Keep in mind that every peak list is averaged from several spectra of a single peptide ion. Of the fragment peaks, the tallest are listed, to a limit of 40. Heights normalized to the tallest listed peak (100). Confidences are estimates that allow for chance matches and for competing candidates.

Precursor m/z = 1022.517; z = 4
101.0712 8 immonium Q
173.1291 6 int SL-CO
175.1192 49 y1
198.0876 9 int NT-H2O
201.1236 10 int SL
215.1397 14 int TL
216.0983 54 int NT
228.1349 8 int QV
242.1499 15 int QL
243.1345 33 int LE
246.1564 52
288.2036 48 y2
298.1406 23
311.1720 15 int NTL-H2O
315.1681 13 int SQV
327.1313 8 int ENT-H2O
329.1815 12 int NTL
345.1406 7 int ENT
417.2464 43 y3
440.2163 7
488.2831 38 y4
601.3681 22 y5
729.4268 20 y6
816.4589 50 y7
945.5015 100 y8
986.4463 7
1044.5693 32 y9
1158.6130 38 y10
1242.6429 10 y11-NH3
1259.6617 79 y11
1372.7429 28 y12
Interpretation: YSLENTLTESEARYSSQLSQVQSLITNVESQLAEIR - high
Share of listed intensity explained: 90%
Cleavages seen: 12 of 35
Protein: Keratin, type I cuticular Ha3-II (KRT33B, Q14525)
Residues: 294-329
Species: Homo sapiens

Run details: Origin (species): Homo sapiens. Precursors were fragmented using HCD.